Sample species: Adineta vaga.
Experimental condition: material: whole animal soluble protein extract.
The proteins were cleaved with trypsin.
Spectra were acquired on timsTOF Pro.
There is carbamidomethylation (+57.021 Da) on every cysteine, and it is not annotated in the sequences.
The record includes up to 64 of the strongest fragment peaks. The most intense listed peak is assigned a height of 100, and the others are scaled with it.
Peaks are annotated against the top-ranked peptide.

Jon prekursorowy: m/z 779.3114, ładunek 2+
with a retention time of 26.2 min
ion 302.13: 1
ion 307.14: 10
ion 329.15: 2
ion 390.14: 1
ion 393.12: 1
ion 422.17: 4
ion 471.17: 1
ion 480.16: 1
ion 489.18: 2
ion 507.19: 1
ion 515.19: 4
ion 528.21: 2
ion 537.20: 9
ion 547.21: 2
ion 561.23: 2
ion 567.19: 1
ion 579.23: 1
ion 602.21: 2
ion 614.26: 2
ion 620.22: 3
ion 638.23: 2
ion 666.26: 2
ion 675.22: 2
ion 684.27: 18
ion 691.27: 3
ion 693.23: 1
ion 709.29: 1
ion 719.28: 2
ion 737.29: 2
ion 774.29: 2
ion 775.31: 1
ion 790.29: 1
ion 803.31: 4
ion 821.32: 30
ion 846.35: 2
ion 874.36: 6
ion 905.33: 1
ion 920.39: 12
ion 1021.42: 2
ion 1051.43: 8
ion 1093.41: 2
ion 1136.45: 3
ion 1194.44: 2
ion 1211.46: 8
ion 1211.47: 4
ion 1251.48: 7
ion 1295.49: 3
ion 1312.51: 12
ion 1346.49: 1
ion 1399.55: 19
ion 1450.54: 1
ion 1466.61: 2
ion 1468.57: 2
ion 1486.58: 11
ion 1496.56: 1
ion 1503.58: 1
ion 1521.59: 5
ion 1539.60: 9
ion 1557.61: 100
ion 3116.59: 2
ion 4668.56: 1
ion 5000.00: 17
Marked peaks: 307.14: y2 +CK | 422.17: y3 +D | 537.20: y4 +D | 684.27: y5 +F | 821.32: y6 +H | 920.39: y7 +V | 1051.43: y8 +M | 1211.46: y9 +C | 1312.51: y10 +T | 1399.55: y11 +S | 1486.58: y12 +S | 507.19: b5 | 638.23: b6 +M | 737.29: b7 +V | 874.36: b8 +H | 1021.42: b9 +F | 1136.45: b10 +D | 1251.48: b11 +D | 666.26: y5-H2O | 803.31: y6-H2O | 1194.44: y9-NH3 | 1295.49: y10-NH3 | 691.27: y11-H2O++ | 1468.57: y12-H2O | 329.15: b4-H2O | 489.18: b5-H2O | 620.22: b6-H2O | 719.28: b7-H2O | 846.35: a8 | 1557.61: prec | 393.12: internal-TCM | 480.16: internal-STCM | 515.19: internal-HFDD | 528.21: internal-CMVH
Proposed sequence: ASSTCMVHFDDCK
Chance of being right: 0.99
Lower-ranked matches: none found
Modifications: only the fixed ones
Monoisotopic mass: 1556.6058 Da
Error: +1.6 ppm
Cleavages seen: 11 of 12
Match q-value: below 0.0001